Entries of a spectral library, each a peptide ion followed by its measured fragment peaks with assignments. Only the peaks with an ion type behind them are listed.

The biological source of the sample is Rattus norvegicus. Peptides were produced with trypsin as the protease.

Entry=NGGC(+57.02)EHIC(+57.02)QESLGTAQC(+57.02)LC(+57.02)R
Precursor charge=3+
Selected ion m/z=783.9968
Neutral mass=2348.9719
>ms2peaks
picco 101.071: 26 <Q immonium>,
picco 102.055: 16 <E immonium>,
picco 110.071: 25 <H immonium>,
picco 131.081: 4 <internal-GT-CO>,
picco 133.043: 26 <C(cam) immonium>,
picco 141.066: 3 <internal-GT-H2O>,
picco 144.077: 14 <a2>,
picco 145.097: 7 <internal-TA-CO>,
picco 155.045: 5 <b2-NH3>,
picco 158.092: 5 <y1-NH3>,
picco 159.076: 6 <internal-GT>,
picco 172.071: 20 <b2>,
picco 173.092: 4 <internal-TA>,
picco 173.128: 19 <internal-SL-CO>,
picco 175.119: 33 <y1>,
picco 200.103: 9 <internal-AQ>,
picco 201.123: 8 <internal-SL>,
picco 212.066: 6 <b3-NH3>,
picco 229.092: 7 <b3>,
picco 246.127: 6 <internal-IC(+57.02)-CO>,
picco 251.149: 6 <internal-HI>,
picco 258.107: 9 <internal-QE>,
picco 267.108: 5 <internal-EH>,
picco 274.121: 11 <internal-IC(+57.02)>,
picco 289.096: 14 <internal-C(+57.02)Q>,
picco 318.123: 18 <y2-NH3>,
picco 327.129: 6 <internal-QES-H2O>,
picco 335.149: 22 <y2>,
picco 345.140: 7 <internal-QES>,
picco 360.134: 6 <internal-AQC(+57.02)>,
picco 418.138: 6 <internal-C(+57.02)QE>,
picco 427.138: 5 <internal-C(+57.02)EH>,
picco 448.232: 20 <y3>,
picco 484.161: 6 <internal-GC(+57.02)EH>,
picco 591.235: 6 <y4-NH3>,
picco 593.224: 6 <b10^2>,
picco 608.263: 43 <y4>,
picco 627.227: 8 <a6>,
picco 628.227: 8 <b11-NH3^2>,
picco 638.197: 8 <b6-NH3>,
picco 655.224: 22 <b6>,
picco 719.295: 15 <y5-NH3>,
picco 736.322: 45 <y5>,
picco 740.313: 12 <a7>,
picco 751.281: 12 <b7-NH3>,
picco 768.307: 19 <b7>,
picco 807.358: 47 <y6>,
picco 908.406: 31 <y7>,
picco 911.310: 8 <b8-NH3>,
picco 928.337: 17 <b8>,
picco 947.417: 18 <y8-H2O>,
picco 965.427: 100 <y8>,
picco 1056.397: 8 <b9>,
picco 1078.511: 19 <y9>,
picco 1147.535: 5 <y10-H2O>,
picco 1148.526: 6 <y10-NH3>,
picco 1165.546: 14 <y10>,
picco 1185.434: 6 <b10>,
picco 1254.458: 5 <b11-H2O>,
picco 1255.448: 10 <b11-NH3>,
picco 1272.475: 4 <b11>
//
ID confidence: confident